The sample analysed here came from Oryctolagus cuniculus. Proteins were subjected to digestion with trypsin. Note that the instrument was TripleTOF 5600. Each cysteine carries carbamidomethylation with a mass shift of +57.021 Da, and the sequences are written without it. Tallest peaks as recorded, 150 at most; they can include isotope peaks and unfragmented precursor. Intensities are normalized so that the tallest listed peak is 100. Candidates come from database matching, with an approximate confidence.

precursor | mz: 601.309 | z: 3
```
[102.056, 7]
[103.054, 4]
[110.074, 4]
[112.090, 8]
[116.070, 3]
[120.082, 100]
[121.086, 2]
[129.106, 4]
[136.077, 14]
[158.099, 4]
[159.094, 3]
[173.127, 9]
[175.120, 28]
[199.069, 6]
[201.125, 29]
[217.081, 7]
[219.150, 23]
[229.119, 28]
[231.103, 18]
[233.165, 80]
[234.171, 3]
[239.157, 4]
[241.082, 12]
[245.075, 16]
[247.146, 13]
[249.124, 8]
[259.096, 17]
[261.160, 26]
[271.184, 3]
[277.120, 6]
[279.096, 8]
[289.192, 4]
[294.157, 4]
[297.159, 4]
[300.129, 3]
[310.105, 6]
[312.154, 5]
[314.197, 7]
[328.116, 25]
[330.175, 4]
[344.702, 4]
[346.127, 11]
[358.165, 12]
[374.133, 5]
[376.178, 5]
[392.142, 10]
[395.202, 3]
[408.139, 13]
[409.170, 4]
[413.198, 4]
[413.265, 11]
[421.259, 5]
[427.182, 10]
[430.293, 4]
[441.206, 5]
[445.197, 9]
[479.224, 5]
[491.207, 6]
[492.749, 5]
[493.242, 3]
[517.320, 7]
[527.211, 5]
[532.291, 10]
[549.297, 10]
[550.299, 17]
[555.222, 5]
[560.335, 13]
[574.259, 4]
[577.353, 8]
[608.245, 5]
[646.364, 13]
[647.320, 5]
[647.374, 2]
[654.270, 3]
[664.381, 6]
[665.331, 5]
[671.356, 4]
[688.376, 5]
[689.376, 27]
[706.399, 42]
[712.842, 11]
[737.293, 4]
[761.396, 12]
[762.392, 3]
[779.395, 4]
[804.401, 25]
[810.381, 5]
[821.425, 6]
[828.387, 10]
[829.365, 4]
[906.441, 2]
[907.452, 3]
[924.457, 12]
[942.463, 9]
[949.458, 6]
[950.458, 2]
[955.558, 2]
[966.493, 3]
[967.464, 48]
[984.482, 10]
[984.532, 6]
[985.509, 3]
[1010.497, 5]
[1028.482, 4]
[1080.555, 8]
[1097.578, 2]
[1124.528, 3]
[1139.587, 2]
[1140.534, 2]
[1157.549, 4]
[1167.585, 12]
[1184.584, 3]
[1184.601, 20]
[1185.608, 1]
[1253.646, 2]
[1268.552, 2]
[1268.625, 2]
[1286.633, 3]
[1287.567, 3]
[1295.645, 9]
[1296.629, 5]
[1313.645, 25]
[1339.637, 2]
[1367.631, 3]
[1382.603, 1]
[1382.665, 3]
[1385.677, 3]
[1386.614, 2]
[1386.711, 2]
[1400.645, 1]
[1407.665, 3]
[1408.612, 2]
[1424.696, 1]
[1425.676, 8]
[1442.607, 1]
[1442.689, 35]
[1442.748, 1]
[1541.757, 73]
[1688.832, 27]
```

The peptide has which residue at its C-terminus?
The residue is arginine (R).

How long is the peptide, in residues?
14 residues.

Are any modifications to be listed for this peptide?
Modifications to report: none.

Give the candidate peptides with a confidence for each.
LFVEESIYDEFVRR
Reliability: almost certain, 99%
Competing matches: none

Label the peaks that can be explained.
175.12 y1, 430.29 y3, 577.35 y4, 706.40 y5, 821.43 y6, 984.48 y7, 492.75 y7²⁺, 1097.58 y8, 549.30 y8²⁺, 1184.60 y9, 1313.65 y10, 1442.69 y11, 1541.76 y12, 1688.83 y13, 261.16 b2, 314.20 y2-NH3, 413.27 y3-NH3, 560.34 y4-NH3, 689.38 y5-NH3, 344.70 y5-H2O²⁺, 804.40 y6-NH3, 966.49 y7-H2O, 967.46 y7-NH3, 1080.56 y8-NH3, 1167.59 y9-NH3, 1295.65 y10-H2O, 1296.63 y10-NH3, 1424.70 y11-H2O, 1425.68 y11-NH3, 712.84 y11-H2O²⁺, 233.17 a2, 173.13 internal SI-CO, 201.13 internal SI, 217.08 internal ES, 219.15 internal FV-CO, 229.12 internal VE, 245.08 internal DE, 247.15 internal FV, 249.12 internal EF-CO, 277.12 internal EF, 279.10 internal YD, 328.12 internal EES-H2O, 346.13 internal EES, 374.13 internal DEF-H2O, 392.14 internal DEF, 408.14 internal YDE, 532.29 internal EFVR, 102.06 immonium E, 120.08 immonium F, 136.08 immonium Y, 121.09 immonium F 13C, 234.17 a2 13C, 1185.61 y9 13C

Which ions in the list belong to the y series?
y1, y3, y4, y5, y6, y7, y8, y9, y10, y11, y12 and y13.

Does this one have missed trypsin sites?
Missed sites: 1, after R13.

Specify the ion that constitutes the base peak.
The identity of the m/z 120.082 peak is immonium F: the immonium ion of phenylalanine.

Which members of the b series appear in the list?
b2.